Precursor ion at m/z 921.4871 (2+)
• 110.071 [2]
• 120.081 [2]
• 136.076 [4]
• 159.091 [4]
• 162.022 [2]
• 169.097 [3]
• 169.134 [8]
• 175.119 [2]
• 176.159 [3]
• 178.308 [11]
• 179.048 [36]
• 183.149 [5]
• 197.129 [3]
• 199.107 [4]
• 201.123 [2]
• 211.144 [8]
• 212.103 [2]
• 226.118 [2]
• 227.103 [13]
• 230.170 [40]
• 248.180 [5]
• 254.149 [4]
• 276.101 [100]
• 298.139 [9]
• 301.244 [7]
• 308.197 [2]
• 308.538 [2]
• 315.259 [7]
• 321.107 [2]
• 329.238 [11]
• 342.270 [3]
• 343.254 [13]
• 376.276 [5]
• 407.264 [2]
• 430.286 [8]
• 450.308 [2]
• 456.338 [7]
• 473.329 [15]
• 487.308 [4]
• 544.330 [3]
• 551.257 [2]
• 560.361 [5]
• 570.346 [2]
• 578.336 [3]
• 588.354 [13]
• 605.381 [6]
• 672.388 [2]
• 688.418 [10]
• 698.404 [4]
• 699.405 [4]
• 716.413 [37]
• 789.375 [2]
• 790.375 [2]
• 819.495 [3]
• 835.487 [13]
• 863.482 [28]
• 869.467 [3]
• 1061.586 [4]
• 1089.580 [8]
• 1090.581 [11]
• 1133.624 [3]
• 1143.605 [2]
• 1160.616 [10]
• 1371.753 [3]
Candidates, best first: {"[TMT6plex]-VTGTQFPEAPLPVPC[Carbamidomethyl]": "almost certain"}
Modified residues: a TMT 6/10/11-plex tag on the N-terminus and carbamidomethylation on C15
Calculated monoisotopic mass: 1840.9596 Da
Mass error: +0.0 ppm
Matched intensity: 73%
Bond coverage: 10 of 14
Species: Mus musculus
Stretches of unproven order: P7-E8, P10-V13
Assignments:
* 276.10 = y(2)
* 230.17 = cleaved tag
* 716.41 = b(5)
* 179.05 = y(1)
* 863.48 = b(6)
* 227.10 = int PE
* 588.35 = b(4)
* 835.49 = a(6)
* 329.24 = b(1)
* 1160.62 = b(9)
* 688.42 = a(5)
* 298.14 = int PEA
* 1089.58 = b(8)
* 169.13 = int PV-CO
* 211.14 = int PL
* 430.29 = b(2)
* 301.24 = a(1)
* 183.15 = int PL-CO
* 560.36 = a(4)
* 487.31 = b(3)
* 698.40 = b(5)-H2O
* 199.11 = int PE-CO
* 1061.59 = a(8)
* 197.13 = int PV
* 169.10 = int AP
* 407.26 = int PLPV
* 120.08 = immonium F
* 570.35 = b(4)-H2O
* 308.20 = int PLP

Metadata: The sample is from Mus musculus. Sample conditions: material: jejunal tissue. Protease: trypsin. Note that the data were acquired on Orbitrap Fusion Lumos with HCD fragmentation.